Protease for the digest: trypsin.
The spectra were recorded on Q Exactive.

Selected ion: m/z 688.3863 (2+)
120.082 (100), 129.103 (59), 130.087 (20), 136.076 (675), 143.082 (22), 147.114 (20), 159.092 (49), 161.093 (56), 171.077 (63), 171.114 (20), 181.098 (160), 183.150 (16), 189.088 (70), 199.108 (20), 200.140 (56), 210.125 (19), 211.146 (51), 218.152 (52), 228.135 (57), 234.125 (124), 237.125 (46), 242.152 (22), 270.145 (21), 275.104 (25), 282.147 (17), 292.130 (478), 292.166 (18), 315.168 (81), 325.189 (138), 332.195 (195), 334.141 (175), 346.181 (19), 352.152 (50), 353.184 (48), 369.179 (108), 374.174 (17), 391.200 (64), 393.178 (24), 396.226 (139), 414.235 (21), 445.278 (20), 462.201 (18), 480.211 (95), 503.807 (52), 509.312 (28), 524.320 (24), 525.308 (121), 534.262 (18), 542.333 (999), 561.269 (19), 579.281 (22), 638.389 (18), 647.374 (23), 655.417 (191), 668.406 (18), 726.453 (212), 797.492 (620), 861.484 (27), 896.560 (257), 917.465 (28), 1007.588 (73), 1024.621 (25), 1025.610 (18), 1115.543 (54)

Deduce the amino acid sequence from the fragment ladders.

Precursor m/z 688.3863 at 2+ works out to 1374.758 Da neutral mass.

Starting from water plus a proton (19.018), the y series reads from the C-terminus:
y1 147.114: +128.096 = K
y2 218.152: +71.038 = A
y3 332.195: +114.043 = N
y4 445.278: +113.083 = L/I
y5 542.333: +97.055 = P
y6 655.417: +113.084 = L/I
y7 726.453: +71.036 = A
y8 797.492: +71.039 = A
y9 896.560: +99.068 = V
y10 1024.621: +128.061 = Q
Whole peptide (MH+) minus the last y ion: 351.14 = a gap (residues unknown)

Take a proton (1.007) as the start and read the b series from the N-terminus:
b2 189.088: +188.081 = a gap, perhaps G + M, or S + T
b3 352.152: +163.064 = Y
b4 480.211: +128.059 = Q
b5 579.281: +99.070 = V

Partial sequence: (188.081 Da)YQVAALPLNAK. Leu and Ile weigh the same, so both are written L.

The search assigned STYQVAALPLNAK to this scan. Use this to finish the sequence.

The gap of 188.081 is ST, calculated 188.080.
The whole peptide comes to 1374.751 Da, against 1374.758 measured.

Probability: 99%
Matched peaks:
y1-H2O: 129.10
y1-NH3: 130.09
Y immonium: 136.08
int AA: 143.08
y1: 147.11
a2: 161.09
b2-H2O: 171.08
int VA: 171.11
int LP-CO: 183.15
b2: 189.09
y2-H2O: 200.14
int LP: 211.15
y2: 218.15
int QV: 228.14
int VAA: 242.15
int YQ: 292.13
y3-NH3: 315.17
int PLN: 325.19
y3: 332.20
b3-H2O: 334.14
b3: 352.15
int YQV: 391.20
int TYQ: 393.18
int PLNA: 396.23
y4: 445.28
b4-H2O: 462.20
b4: 480.21
y5-NH3: 525.31
y5: 542.33
b5-H2O: 561.27
b5: 579.28
y6-NH3: 638.39
y6: 655.42
y7: 726.45
y8: 797.49
y9: 896.56
y10-NH3: 1007.59
y10: 1024.62